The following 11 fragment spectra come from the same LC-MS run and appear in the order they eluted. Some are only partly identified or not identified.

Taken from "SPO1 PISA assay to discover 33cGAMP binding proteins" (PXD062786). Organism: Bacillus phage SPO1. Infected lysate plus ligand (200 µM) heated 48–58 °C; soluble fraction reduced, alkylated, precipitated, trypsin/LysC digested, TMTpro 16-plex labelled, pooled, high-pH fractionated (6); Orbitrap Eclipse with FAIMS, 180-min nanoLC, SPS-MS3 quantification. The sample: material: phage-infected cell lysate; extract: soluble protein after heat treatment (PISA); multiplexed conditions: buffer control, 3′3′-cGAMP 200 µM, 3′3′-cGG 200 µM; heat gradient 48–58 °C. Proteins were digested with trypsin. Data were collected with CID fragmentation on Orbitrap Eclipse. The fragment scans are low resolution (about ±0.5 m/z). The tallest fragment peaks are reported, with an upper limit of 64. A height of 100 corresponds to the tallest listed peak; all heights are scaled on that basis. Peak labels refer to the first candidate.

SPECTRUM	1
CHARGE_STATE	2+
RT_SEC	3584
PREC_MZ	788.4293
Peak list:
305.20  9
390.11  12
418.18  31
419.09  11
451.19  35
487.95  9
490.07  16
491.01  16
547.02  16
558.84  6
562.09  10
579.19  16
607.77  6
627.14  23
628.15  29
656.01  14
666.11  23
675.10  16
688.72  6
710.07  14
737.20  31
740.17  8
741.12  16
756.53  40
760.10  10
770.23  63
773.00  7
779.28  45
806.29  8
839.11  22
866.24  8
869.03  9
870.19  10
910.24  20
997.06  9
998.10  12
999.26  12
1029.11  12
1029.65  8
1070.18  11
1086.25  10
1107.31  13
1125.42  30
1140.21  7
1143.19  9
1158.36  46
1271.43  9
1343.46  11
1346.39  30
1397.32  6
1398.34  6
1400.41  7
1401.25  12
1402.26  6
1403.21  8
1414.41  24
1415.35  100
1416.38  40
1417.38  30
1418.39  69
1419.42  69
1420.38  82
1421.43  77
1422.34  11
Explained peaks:
451.19	y1 +K[TMTpro]
579.19	y2 +Q
666.11	y3 +S
737.20	y4 +A
866.24	y5 +E
1029.11	y6 +M[Dioxidation]
1158.36	y7 +E
418.18	b1 +[TMTpro]-L
547.02	b2 +E
710.07	b3 +M[Dioxidation]
839.11	b4 +E
910.24	b5 +A
1125.42	b7 +SQ
562.09	y2-NH3
1140.21	y7-H2O
1107.31	b7-H2O
390.11	a1
779.28	prec-H2O²⁺
419.09	b1+i
Candidate: [TMTpro]-LEM[Dioxidation]EASQK[TMTpro], fairly confident, 90%
Mods: a TMTpro tag on the N-terminus, dioxidation on M3 and a TMTpro tag on K8
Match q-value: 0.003
Observed mass: 1574.844 Da

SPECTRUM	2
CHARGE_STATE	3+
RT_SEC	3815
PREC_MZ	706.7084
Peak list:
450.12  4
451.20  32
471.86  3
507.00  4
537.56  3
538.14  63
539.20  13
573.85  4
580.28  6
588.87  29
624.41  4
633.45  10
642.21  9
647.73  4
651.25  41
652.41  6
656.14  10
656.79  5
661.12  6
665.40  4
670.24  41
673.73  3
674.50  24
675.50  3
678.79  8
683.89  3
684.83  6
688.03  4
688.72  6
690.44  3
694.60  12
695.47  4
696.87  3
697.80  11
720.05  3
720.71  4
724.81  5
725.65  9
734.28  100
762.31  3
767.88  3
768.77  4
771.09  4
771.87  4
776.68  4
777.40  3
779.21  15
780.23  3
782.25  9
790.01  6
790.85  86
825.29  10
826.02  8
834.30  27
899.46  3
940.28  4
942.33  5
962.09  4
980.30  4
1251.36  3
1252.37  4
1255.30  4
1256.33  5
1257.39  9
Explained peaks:
451.20	y1 +K[TMTpro]
538.14	y2 +S
651.25	y3 +L
942.33	y5 +YQ
674.50	y8²⁺ +QNM[Dioxidation]
642.21	b3 +[TMTpro]-HTV
899.46	b5 +EQ
450.12	b5²⁺
588.87	b7²⁺ +NM[Dioxidation]
670.24	b8²⁺ +Y
734.28	b9²⁺ +Q
790.85	b10²⁺ +L
834.30	b11²⁺ +S
762.31	y4-NH3
825.29	b11-H2O²⁺
725.65	b9-NH3²⁺ or b9-H2O²⁺
779.21	y4 or y10-H2O²⁺
782.25	b10-NH3²⁺ or b10-H2O²⁺
539.20	y2+i
652.41	y3+i
Candidate: [TMTpro]-HTVEQNM[Dioxidation]YQLSK[TMTpro], fairly confident, 90%
Mods: a TMTpro tag on the N-terminus, dioxidation on M7 and a TMTpro tag on K12
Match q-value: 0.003
Observed mass: 2117.103 Da

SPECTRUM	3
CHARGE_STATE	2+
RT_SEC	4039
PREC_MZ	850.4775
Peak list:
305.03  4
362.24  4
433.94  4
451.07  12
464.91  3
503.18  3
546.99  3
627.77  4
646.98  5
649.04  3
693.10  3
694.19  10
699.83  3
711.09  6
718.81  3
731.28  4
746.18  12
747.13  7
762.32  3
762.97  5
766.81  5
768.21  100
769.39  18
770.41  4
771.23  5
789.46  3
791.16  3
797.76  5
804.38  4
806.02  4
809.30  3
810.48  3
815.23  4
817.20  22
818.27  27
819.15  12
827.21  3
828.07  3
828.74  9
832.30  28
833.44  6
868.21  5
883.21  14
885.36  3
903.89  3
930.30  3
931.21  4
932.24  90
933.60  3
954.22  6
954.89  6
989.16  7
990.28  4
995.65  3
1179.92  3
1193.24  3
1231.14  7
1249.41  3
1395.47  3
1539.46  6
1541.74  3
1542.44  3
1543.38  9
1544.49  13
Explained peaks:
451.07	y1 +K[TMTpro]
711.09	y3 +PY
768.21	y4 +G
883.21	y5 +N[Deamidated]
954.22	y6 +A
746.18	b5
817.20	b6 +A
932.24	b7 +N[Deamidated]
989.16	b8 +G
1249.41	b10 +PY
693.10	y3-H2O
694.19	y3-NH3
747.13	b5+i
769.39	y4+i
990.28	b8+i
Candidate: [TMTpro]-GPSTVAN[Deamidated]GPYK[TMTpro], confident, 98%
Mods: a TMTpro tag on the N-terminus, deamidation on N7 and a TMTpro tag on K11
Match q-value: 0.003
Observed mass: 1698.940 Da

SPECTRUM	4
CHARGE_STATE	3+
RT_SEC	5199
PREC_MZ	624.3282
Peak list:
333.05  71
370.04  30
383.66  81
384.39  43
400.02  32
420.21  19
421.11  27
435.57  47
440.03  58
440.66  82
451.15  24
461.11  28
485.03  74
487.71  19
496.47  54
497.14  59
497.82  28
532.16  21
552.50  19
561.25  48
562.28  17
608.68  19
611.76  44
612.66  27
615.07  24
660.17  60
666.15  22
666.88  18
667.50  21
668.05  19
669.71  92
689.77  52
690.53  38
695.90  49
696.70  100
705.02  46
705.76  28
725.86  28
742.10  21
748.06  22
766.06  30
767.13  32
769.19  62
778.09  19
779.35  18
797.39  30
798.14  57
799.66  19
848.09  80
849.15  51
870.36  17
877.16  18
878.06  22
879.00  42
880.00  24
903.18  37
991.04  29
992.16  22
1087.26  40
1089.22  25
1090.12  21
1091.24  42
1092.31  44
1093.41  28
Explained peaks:
333.05	y3 +GTR
461.11	y4 +Q
532.16	y5 +A
608.68	y11²⁺
666.15	y12²⁺ +N
561.25	b7²⁺
669.71	b9²⁺ +DT
705.02	b10²⁺ +A
769.19	b11²⁺ +Q
797.39	b12²⁺ +G
848.09	b13²⁺ +T
552.50	y10²⁺ or b7-H2O²⁺
Candidate: [TMTpro]-SM[Oxidation]NIILEDTAQGTR as its M+2 isotope, fairly confident, 90%
Mods: a TMTpro tag on the N-terminus and oxidation on M2
Observed mass: 1869.963 Da (M+2 peak)

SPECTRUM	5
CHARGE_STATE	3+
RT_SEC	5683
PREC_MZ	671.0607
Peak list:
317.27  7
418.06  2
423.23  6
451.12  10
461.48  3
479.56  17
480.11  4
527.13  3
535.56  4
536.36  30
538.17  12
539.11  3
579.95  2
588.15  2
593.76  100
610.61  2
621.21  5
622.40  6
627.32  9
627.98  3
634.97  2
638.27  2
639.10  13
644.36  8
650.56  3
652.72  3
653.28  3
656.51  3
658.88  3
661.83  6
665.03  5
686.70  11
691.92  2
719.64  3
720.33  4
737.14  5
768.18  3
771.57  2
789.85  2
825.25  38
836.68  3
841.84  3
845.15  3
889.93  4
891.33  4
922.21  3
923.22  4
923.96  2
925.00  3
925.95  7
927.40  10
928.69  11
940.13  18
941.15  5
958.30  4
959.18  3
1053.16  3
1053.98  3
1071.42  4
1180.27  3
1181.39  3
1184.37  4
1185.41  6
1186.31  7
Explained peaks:
451.12	y1 +K[TMTpro]
538.17	y2 +S
639.10	y3 +T
768.18	y4 +E
825.25	y5 +G
940.13	y6 +N[Deamidated]
845.15	b5
958.30	b6 +I
479.56	b6²⁺
1071.42	b7 +I
536.36	b7²⁺
1186.31	b8 +N[Deamidated]
593.76	b8²⁺
686.70	b10²⁺ +GE
737.14	b11²⁺ +T
539.11	y2+i
941.15	y6+i
959.18	b6+i
Candidate: [TMTpro]-RGDIVIIN[Deamidated]GETSK[TMTpro], confident, 99%
Mods: a TMTpro tag on the N-terminus, deamidation on N8 and a TMTpro tag on K13
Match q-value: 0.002
Observed mass: 2010.160 Da

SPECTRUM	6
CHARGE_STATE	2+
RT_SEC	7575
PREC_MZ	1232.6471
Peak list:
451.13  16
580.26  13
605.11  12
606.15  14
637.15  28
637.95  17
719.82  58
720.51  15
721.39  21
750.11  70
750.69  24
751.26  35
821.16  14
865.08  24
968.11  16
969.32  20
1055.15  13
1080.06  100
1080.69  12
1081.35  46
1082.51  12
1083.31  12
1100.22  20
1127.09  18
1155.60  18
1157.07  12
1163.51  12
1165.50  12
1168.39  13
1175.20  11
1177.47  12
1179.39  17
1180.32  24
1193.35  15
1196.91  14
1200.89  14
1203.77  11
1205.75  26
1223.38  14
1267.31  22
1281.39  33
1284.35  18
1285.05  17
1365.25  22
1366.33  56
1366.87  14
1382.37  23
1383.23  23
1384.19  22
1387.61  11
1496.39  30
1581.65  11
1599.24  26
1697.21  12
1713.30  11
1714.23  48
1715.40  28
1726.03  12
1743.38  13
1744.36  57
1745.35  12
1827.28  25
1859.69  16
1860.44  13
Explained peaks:
750.69	y4
1080.69	y7 +TND
1744.36	y13
720.51	b4
1285.05	b9
1599.24	b12 +VTN
1714.23	b13 +D
1827.28	b14 +L
1366.87	b10-NH3
1697.21	b13-NH3
1223.38	prec-H2O²⁺
1715.40	b13+i
1745.35	y13+i
Candidate: [TMTpro]-NSVDTFNTTVTNDLGEK[TMTpro] as its M+1 isotope, fairly confident, 95%
Mods: a TMTpro tag on the N-terminus and a TMTpro tag on K17
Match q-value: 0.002
Observed mass: 2463.280 Da (M+1 peak)

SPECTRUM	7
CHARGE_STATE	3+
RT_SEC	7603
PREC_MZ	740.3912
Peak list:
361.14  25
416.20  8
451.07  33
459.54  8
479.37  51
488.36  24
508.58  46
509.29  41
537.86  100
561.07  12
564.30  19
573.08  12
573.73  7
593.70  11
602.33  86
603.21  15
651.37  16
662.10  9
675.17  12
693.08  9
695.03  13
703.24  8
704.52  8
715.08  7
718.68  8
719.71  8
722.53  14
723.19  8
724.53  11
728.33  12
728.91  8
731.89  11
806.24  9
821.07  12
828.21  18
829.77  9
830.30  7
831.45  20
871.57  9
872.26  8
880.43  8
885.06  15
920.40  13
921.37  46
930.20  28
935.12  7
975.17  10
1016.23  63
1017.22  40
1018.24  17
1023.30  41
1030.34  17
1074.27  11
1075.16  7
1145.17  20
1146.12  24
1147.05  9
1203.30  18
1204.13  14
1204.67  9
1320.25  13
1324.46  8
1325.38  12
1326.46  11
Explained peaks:
361.14	y2 +WR
561.07	y4 +TV
1016.23	y8
508.58	y8²⁺
1145.17	y9 +E
573.08	y9²⁺
651.37	y11²⁺ +GV
695.03	y12²⁺ +S
703.24	b4
975.17	b7 +QSG
1074.27	b8 +V
537.86	b8²⁺
1203.30	b9 +E
602.33	b9²⁺
715.08	b11²⁺ +PQ
829.77	b13²⁺ +TE
880.43	b14²⁺ +T
930.20	b15²⁺ +V
1023.30	b16²⁺ +W
675.17	a4
1017.22	y8+i
1075.16	b8+i
1204.13	b9+i
Candidate: [TMTpro]-VLDAQSGVEPQTETVWR, confident, 99%
Mods: a TMTpro tag on the N-terminus
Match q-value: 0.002
Observed mass: 2218.152 Da
Peptide ends: one end was not made by the enzyme

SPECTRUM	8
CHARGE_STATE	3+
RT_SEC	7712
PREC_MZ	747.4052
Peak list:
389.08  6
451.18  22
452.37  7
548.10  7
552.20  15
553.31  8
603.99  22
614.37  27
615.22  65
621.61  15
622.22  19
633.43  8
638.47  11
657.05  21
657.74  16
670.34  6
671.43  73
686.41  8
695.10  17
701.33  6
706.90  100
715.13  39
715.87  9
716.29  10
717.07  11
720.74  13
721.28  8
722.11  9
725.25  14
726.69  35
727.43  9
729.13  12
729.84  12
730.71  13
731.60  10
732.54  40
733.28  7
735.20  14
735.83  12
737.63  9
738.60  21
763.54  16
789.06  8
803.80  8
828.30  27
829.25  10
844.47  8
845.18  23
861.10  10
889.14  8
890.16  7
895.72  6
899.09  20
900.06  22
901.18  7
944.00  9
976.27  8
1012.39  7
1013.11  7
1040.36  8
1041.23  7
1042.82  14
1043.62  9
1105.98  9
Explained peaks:
451.18	y1 +K[TMTpro]
552.20	y2 +T
715.13	y3 +M[Dioxidation]
828.30	y4 +I
1012.39	y6 +IA
732.54	y10²⁺
976.27	b6
615.22	b8²⁺ +HD
671.43	b9²⁺ +I
706.90	b10²⁺ +A
763.54	b11²⁺ +I
548.10	b7-H2O²⁺
452.37	y1+i
829.25	y4+i
Candidate: [TMTpro]-VENELSHDIAIM[Dioxidation]TK[TMTpro], fairly confident, 90%
Mods: a TMTpro tag on the N-terminus, dioxidation on M12 and a TMTpro tag on K14
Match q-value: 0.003
Observed mass: 2239.194 Da

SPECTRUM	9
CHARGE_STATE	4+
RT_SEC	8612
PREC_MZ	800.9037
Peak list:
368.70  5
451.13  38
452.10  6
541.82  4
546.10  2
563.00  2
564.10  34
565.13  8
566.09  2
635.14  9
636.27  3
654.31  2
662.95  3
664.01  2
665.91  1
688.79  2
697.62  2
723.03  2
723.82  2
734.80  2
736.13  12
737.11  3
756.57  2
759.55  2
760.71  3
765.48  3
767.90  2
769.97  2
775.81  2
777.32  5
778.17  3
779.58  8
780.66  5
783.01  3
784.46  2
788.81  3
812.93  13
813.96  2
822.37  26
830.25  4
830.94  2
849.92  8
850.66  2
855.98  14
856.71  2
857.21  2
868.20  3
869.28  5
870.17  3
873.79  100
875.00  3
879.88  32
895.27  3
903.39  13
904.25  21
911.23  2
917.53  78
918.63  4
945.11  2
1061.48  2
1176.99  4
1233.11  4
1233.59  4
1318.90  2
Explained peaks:
451.13	y1 +K[TMTpro]
564.10	y2 +L
635.14	y3 +A
736.13	y4 +T
368.70	y4²⁺
697.62	y10²⁺
779.58	y11²⁺ +M[Dioxidation]
822.37	b12²⁺
904.25	b13²⁺ +M[Dioxidation]
1233.11	b19²⁺
452.10	y1+i
565.13	y2+i
636.27	y3+i
Candidate: [TMTpro]-EHSPDLVTMDITM[Dioxidation]PEM[Oxidation]DGITALK[TMTpro], doubtful, 25%; or [TMTpro]-EHSPDLVTM[Oxidation]DITM[Dioxidation]PEMDGITALK[TMTpro], doubtful, 10%
Observed mass: 3199.586 Da

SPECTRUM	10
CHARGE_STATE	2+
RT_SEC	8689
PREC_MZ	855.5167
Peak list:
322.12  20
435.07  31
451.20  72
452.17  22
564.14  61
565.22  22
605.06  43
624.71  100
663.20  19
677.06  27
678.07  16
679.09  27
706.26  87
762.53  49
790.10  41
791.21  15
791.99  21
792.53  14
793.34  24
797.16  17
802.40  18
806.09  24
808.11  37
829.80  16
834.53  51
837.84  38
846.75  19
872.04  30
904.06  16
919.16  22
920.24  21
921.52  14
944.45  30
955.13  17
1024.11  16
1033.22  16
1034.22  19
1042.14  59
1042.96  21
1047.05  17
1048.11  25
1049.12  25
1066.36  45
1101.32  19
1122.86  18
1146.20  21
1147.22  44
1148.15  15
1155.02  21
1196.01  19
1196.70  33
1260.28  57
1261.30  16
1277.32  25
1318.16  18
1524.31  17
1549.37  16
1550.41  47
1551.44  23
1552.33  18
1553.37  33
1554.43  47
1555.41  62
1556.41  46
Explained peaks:
451.20	y1 +K[TMTpro]
564.14	y2 +L
663.20	y3 +V
792.53	y4 +E
1033.22	y6 +LQ
677.06	b4
790.10	b5 +L
452.17	y1+i
565.22	y2+i
791.21	b5+i
Candidate: [TMTpro]-ESGVLQEVLK[TMTpro], leaning, 65%
Observed mass: 1709.019 Da

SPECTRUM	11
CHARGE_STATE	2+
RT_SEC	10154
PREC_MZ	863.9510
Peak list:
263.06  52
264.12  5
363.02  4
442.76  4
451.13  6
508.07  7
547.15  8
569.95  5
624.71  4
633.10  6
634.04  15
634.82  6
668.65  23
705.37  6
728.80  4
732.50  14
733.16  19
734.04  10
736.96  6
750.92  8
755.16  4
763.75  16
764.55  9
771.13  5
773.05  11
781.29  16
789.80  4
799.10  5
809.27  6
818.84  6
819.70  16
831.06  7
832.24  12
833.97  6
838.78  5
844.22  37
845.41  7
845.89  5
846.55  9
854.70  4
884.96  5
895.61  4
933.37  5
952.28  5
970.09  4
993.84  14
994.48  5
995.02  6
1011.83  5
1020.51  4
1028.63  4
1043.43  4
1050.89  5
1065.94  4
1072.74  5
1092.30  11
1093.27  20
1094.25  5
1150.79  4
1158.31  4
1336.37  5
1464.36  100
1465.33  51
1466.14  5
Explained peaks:
263.06	y2 +PF
634.04	y6
733.16	y7 +V
832.24	y8 +V
994.48	b6
1093.27	b7 +V
1336.37	b10 +GDA
1464.36	b11 +Q
1043.43	y10-NH3
734.04	y7+i
1094.25	b7+i
1465.33	b11+i
Candidate: [TMTpro]-FQSDIVVGDAQPF, confident, 99%
Mods: a TMTpro tag on the N-terminus
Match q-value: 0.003
Observed mass: 1725.887 Da
Peptide ends: one end was not made by the enzyme